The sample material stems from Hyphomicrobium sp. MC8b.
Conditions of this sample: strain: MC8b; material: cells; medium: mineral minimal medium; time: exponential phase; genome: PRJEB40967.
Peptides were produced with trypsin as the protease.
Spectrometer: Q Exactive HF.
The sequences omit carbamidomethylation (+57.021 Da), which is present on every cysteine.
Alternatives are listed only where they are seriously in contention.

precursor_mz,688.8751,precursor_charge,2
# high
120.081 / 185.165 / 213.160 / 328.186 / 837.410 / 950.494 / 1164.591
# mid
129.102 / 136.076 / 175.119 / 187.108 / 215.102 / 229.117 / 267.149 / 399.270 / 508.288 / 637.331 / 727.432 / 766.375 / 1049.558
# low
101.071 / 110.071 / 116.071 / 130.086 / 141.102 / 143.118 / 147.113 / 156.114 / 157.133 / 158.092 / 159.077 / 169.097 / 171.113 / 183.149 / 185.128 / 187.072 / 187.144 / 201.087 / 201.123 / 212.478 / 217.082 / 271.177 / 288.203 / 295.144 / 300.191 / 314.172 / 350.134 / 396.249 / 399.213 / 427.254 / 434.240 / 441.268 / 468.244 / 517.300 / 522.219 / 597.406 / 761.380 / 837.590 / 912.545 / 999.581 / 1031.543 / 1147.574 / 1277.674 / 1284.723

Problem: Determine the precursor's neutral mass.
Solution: (m/z − 1.00728) × 2 = 1375.736 Da.

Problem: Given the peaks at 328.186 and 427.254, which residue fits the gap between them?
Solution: The match is valine (V): gap 99.068, residue mass 99.068.

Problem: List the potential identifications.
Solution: VLDVLAEEGYIR
Reliability: 0.99

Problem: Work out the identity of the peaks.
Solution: 136.076 is imm. Y, 157.133 is int(LA-CO), 158.092 is y(1)-NH3, 159.077 is int(EG-CO), 175.119 is y(1), 185.128 is int(LA), 185.165 is a(2), 187.072 is int(EG), 187.108 is int(DV-CO), 201.087 is int(AE), 201.123 is int(LD-CO), 213.160 is b(2), 215.102 is int(DV), 229.117 is int(LD), 271.177 is y(2)-NH3, 288.203 is y(2), 300.191 is a(3), 314.172 is int(LAE), 328.186 is b(3), 350.134 is int(EGY), 427.254 is b(4), 434.240 is y(3)-NH3, 441.268 is int(LDVL), 508.288 is y(4), 637.331 is y(5), 766.375 is y(6), 837.410 is y(7), 950.494 is y(8), 1031.543 is y(9)-H2O, 1049.558 is y(9), 1164.591 is y(10), 1277.674 is y(11)

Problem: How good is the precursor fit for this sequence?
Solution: The error is +0.7 ppm, given a calculated m/z of 688.8746.

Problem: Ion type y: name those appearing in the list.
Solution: y1, y2, y4, y5, y6, y7, y8, y9, y10 and y11.

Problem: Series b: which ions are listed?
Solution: b2, b3 and b4.